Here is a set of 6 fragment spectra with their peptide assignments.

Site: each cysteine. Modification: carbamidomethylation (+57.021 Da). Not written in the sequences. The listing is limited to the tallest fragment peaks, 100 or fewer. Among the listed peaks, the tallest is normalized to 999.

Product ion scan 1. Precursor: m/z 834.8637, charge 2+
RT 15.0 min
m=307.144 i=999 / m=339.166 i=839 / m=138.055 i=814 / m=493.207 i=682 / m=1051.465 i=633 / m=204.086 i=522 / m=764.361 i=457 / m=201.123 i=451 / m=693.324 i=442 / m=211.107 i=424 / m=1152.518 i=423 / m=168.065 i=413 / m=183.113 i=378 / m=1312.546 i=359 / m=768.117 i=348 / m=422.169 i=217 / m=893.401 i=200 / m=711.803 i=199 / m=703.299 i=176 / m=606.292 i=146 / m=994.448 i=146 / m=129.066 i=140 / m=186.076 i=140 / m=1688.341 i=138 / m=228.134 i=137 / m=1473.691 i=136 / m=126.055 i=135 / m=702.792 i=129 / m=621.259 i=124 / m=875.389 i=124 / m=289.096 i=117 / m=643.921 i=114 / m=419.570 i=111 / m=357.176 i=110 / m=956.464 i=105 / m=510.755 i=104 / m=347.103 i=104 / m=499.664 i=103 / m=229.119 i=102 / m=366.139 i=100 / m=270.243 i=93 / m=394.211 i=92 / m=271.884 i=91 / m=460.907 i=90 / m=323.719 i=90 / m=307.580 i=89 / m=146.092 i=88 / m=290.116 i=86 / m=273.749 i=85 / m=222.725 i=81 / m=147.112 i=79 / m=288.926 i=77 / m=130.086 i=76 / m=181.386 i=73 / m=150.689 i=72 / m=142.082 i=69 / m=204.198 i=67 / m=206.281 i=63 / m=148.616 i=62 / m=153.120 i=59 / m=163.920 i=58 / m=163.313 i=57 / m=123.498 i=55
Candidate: EVQCTGTEASLADCK
Assignment confidence: 0.99
Formula: C65H109N19O28S2
Mass error: -0.1 ppm
Intensity explained: 57%
Neutral mass: 1667.713 Da
Stretches of unproven order: E1-V2
Fragment annotation: 147.112 -> y1, 307.144 -> y2, 422.169 -> y3, 493.207 -> y4, 606.292 -> y5, 693.324 -> y6, 764.361 -> y7, 893.401 -> y8, 994.448 -> y9, 1051.465 -> y10, 1152.518 -> y11, 1312.546 -> y12, 229.119 -> b2, 357.176 -> b3, 130.086 -> y1-NH3, 290.116 -> y2-NH3, 875.389 -> y8-H2O, 711.803 -> y13-H2O 2+, 211.107 -> b2-H2O, 339.166 -> b3-H2O, 201.123 -> a2, 228.134 -> int. VQ, 289.096 -> int. QC, 347.103 -> int. ADC

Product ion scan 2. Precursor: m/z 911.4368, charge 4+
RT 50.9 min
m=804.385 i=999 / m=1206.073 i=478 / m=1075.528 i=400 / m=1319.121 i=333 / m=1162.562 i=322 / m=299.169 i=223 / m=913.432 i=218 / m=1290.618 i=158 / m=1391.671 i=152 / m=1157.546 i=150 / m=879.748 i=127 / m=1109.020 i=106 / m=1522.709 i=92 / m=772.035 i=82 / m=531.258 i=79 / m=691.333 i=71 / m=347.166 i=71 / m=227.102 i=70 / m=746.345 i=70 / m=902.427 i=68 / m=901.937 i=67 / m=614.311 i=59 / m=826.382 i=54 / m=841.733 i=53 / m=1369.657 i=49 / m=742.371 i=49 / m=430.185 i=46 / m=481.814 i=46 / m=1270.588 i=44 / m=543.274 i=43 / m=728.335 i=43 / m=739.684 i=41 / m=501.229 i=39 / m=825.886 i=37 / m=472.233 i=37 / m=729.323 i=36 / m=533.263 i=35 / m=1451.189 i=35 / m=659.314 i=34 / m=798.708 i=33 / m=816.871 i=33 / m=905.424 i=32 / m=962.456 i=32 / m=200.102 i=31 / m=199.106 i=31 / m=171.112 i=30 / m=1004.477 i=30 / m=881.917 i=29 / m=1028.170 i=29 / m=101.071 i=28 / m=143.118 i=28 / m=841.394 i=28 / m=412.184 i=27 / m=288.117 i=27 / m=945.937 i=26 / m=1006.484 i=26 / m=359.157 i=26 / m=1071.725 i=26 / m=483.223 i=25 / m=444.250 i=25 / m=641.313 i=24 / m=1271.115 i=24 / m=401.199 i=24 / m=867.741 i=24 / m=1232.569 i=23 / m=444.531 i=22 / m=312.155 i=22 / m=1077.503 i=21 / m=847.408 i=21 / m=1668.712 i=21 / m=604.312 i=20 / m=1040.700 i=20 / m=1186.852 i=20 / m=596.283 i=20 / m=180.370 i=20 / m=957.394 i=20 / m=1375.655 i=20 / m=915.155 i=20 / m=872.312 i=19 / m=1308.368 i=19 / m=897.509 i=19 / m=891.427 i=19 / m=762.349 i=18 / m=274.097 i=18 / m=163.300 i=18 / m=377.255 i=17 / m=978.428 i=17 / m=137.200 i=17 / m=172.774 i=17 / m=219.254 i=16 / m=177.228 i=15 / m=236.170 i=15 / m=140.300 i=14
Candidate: ISEAAAAQYTPEPPPTQQHFTSVEASESEEVRR
Assignment confidence: 0.90
Formula: C156H240N44O57
Mass error: -1.5 ppm
Intensity explained: 55%
Neutral mass: 3641.718 Da
Stretches of unproven order: I1-A4, P15-Q17, H19-S22, E24-R33
Fragment annotation: 596.283 -> y10 2+, 1290.618 -> y11, 881.917 -> y15 2+, 945.937 -> y16 2+, 1109.020 -> y19 2+, 739.684 -> y19 3+, 1157.546 -> y20 2+, 772.035 -> y20 3+, 1206.073 -> y21 2+, 804.385 -> y21 3+, 1270.588 -> y22 2+, 847.408 -> y22 3+, 1319.121 -> y23 2+, 879.748 -> y23 3+, 1369.657 -> y24 2+, 913.432 -> y24 3+, 1451.189 -> y25 2+, 401.199 -> b4, 472.233 -> b5, 543.274 -> b6, 614.311 -> b7, 742.371 -> b8, 905.424 -> b9, 1006.484 -> b10, 1232.569 -> b12, 312.155 -> b3-H2O, 171.112 -> int. TP-CO, 199.106 -> int. TP, 200.102 -> int. AQ, 227.102 -> int. PE, 288.117 -> int. SEA, 359.157 -> int. SEAA, 101.071 -> Imm-Q

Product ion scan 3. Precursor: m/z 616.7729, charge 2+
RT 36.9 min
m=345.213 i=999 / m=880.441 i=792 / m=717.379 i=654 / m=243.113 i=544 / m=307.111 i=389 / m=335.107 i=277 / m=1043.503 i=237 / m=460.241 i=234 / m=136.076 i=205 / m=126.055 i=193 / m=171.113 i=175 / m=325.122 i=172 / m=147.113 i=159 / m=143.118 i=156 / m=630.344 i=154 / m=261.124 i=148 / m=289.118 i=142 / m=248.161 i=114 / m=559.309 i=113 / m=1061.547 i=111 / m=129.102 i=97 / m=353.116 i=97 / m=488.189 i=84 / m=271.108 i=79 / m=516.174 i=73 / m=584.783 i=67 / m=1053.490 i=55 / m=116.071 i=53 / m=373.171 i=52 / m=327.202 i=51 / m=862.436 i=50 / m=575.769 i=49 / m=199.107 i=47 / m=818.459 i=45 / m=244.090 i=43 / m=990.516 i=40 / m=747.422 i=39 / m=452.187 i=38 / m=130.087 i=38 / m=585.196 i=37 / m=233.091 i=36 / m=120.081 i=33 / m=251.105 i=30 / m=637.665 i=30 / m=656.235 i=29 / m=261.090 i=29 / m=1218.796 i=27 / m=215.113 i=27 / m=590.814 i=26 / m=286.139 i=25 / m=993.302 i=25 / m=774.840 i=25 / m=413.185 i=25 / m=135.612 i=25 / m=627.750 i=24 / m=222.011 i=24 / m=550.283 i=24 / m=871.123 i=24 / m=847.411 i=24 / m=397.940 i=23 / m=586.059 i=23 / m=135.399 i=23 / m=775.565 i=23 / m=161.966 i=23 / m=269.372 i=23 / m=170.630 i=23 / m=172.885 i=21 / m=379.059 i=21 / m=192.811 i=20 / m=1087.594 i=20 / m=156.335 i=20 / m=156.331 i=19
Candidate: [Acetyl]-M[Oxidation]YYSAVDPTK
Assignment confidence: 0.90
Formula: C55H81N11O19S
Mass error: -9.6 ppm
Intensity explained: 67%
Neutral mass: 1231.531 Da
Stretches of unproven order: none
Fragment annotation: 147.113 -> y1, 248.161 -> y2, 345.213 -> y3, 460.241 -> y4, 559.309 -> y5, 630.344 -> y6, 717.379 -> y7, 880.441 -> y8, 1043.503 -> y9, 353.116 -> b2, 129.102 -> y1-H2O, 130.087 -> y1-NH3, 327.202 -> y3-H2O, 862.436 -> y8-H2O, 289.118 -> b2-CH4SO, 335.107 -> b2-H2O, 585.196 -> b4-H2O, 656.235 -> b5-H2O, 325.122 -> a2, 488.189 -> a3, 584.783 -> p-CH4SO 2+, 143.118 -> int. AV-CO, 171.113 -> int. AV, 199.107 -> int. PT, 233.091 -> int. YS-H2O, 251.105 -> int. YS, 286.139 -> int. AVD, 373.171 -> int. SAVD, 136.076 -> Imm-Y

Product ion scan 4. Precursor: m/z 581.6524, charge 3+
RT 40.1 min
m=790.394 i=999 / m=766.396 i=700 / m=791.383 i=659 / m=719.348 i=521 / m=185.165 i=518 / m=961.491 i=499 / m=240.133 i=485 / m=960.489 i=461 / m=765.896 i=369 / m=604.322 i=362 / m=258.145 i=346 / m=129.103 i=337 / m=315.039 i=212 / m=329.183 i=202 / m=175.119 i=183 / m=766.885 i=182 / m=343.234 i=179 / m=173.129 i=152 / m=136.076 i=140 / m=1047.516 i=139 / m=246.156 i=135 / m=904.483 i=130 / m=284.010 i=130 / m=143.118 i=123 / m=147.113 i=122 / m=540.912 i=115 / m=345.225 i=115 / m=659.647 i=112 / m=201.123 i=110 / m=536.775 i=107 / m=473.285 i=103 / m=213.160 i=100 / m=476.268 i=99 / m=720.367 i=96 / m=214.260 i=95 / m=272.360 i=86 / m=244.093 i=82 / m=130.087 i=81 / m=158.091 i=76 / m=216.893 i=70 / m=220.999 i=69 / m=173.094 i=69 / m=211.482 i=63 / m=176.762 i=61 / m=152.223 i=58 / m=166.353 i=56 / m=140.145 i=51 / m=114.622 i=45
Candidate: [Acetyl]-RLDRLSGLADQMVAR
Assignment confidence: 0.99
Formula: C72H127N25O23S
Mass error: +5.5 ppm
Intensity explained: 45%
Neutral mass: 1741.935 Da
Stretches of unproven order: R1-L5, G7-L8
Fragment annotation: 175.119 -> y1, 246.156 -> y2, 345.225 -> y3, 476.268 -> y4, 604.322 -> y5, 719.348 -> y6, 790.394 -> y7, 960.489 -> y9, 1047.516 -> y10, 158.091 -> y1-NH3, 240.133 -> int. LSG-H2O, 258.145 -> int. LSG, 329.183 -> int. SGLA, 961.491 -> y9 13C

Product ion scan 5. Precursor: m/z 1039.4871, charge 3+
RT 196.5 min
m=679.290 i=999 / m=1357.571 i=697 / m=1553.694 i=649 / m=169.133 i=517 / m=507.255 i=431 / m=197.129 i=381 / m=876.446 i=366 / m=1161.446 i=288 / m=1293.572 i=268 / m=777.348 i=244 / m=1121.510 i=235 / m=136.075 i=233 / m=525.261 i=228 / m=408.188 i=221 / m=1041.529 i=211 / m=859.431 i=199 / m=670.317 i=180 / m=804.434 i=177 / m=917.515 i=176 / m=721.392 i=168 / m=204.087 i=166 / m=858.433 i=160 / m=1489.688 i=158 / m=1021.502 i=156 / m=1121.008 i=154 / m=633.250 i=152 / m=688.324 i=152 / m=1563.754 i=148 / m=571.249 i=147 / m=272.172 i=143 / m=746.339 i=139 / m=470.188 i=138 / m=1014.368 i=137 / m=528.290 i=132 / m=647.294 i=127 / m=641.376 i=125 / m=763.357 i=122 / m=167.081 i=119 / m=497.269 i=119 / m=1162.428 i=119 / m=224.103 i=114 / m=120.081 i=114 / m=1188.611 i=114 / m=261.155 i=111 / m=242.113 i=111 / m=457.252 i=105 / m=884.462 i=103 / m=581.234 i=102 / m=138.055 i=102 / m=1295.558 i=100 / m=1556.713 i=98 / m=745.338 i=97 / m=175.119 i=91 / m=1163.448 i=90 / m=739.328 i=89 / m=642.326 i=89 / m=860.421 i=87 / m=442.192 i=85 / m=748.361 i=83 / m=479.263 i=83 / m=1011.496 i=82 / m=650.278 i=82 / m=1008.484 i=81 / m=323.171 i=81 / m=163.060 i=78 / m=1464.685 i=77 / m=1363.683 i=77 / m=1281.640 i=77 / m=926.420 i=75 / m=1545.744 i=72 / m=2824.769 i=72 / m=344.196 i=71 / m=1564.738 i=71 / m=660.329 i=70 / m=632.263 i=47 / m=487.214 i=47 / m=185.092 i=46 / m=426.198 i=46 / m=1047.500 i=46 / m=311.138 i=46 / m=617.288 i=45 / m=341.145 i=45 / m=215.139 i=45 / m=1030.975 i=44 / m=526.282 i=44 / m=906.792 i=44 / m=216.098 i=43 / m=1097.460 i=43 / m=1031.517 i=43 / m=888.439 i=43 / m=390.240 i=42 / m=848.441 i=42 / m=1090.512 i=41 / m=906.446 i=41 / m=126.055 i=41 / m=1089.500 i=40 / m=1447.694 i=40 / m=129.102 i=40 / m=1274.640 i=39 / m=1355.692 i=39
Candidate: QSDGVYLIYPSGPSVPVPVFCDM[Oxidation]TTEGGK
Assignment confidence: 0.90
Formula: C138H210N32O46S2
Mass error: -4.0 ppm
Intensity explained: 60%
Neutral mass: 3115.439 Da
Stretches of unproven order: Q1-S2, D3-V5, Y9-S14, P16-V17, P18-V19, C21-D22, M23-E26, G27-K29
Fragment annotation: 261.155 -> y3, 739.328 -> y7, 1014.368 -> y9, 1161.446 -> y10, 581.234 -> y10 2+, 1357.571 -> y12, 679.290 -> y12 2+, 1553.694 -> y14, 777.348 -> y14 2+, 1121.008 -> y21 2+, 216.098 -> b2, 487.214 -> b5, 650.278 -> b6, 763.357 -> b7, 876.446 -> b8, 1464.685 -> b14, 1563.754 -> b15, 129.102 -> y1-H2O, 1097.460 -> y10-CH4SO, 1293.572 -> y12-CH4SO, 647.294 -> y12-CH4SO 2+, 1489.688 -> y14-CH4SO, 1030.975 -> y20-NH3 2+, 470.188 -> b5-NH3, 632.263 -> b6-H2O, 633.250 -> b6-NH3, 745.338 -> b7-H2O, 746.339 -> b7-NH3, 858.433 -> b8-H2O, 1021.502 -> b9-H2O, 1545.744 -> b15-H2O, 167.081 -> int. PS-H2O, 169.133 -> int. VP-CO, 185.092 -> int. PS, 197.129 -> int. VP, 224.103 -> int. PSG-H2O, 242.113 -> int. PSG, 344.196 -> int. PVF, 390.240 -> int. YLI, 426.198 -> int. PSGPS, 525.261 -> int. PSGPSV, 120.081 -> Imm-F, 136.075 -> Imm-Y, 1121.510 -> y21 2+ 13C

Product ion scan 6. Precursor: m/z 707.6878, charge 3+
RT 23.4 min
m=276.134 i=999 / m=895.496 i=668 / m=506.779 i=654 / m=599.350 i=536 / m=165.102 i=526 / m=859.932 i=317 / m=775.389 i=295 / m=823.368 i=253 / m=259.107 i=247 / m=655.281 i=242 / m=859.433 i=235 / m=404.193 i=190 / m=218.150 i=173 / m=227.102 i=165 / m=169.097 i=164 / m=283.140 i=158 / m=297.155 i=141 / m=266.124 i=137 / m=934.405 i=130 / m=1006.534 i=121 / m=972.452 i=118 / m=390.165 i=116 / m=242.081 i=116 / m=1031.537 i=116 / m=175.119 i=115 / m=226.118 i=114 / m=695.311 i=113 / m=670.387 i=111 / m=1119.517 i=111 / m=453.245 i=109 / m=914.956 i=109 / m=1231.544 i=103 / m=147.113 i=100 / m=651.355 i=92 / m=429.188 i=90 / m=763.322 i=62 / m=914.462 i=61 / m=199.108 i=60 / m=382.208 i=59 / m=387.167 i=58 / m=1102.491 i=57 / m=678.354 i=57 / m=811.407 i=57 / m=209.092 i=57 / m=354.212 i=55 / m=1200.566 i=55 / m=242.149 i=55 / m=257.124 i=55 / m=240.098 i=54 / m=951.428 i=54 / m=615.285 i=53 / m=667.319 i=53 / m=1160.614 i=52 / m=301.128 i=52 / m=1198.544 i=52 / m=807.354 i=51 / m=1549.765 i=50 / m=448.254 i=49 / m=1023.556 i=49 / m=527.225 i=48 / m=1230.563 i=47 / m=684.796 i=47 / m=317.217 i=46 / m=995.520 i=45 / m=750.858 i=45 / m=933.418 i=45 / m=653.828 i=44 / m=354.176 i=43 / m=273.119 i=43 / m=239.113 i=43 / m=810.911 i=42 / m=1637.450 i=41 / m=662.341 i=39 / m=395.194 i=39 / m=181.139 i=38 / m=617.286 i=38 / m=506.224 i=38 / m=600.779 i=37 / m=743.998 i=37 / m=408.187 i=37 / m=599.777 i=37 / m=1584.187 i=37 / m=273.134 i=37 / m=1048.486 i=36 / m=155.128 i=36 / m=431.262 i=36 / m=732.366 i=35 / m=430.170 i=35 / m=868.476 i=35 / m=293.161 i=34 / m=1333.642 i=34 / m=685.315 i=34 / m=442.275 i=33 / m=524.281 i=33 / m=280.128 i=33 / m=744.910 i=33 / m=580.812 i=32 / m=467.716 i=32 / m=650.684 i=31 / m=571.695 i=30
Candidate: FQQPAPEYHQPQAPANVAK
Assignment confidence: 0.99
Formula: C96H141N27O28
Mass error: -1.1 ppm
Intensity explained: 54%
Neutral mass: 2120.042 Da
Stretches of unproven order: F1-Q2, P6-E7, P11-Q12, P14-A15
Fragment annotation: 147.113 -> y1, 218.150 -> y2, 317.217 -> y3, 431.262 -> y4, 599.350 -> y6, 670.387 -> y7, 895.496 -> y9, 448.254 -> y9 2+, 1023.556 -> y10, 1160.614 -> y11, 580.812 -> y11 2+, 662.341 -> y12 2+, 1549.765 -> y14, 775.389 -> y14 2+, 810.911 -> y15 2+, 859.433 -> y16 2+, 276.134 -> b2, 404.193 -> b3, 1006.534 -> y10-NH3, 653.828 -> y12-NH3 2+, 914.462 -> y17-H2O 2+, 914.956 -> y17-NH3 2+, 259.107 -> b2-NH3, 387.167 -> b3-NH3, 283.140 -> int. PAN, 297.155 -> int. QPA, 354.176 -> int. QQP, 382.208 -> int. PANV, 390.165 -> int. PEY, 395.194 -> int. PAPE, 429.188 -> int. YHQ, 430.170 -> int. EYH, 453.245 -> int. PANVA, 527.225 -> int. PEYH, 655.281 -> int. PEYHQ, 695.311 -> int. PAPEYH, 811.407 -> y15 2+ 13C, 859.932 -> y16 2+ 13C

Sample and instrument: The sample was prepared from Homo sapiens. Fragmentation technique: HCD.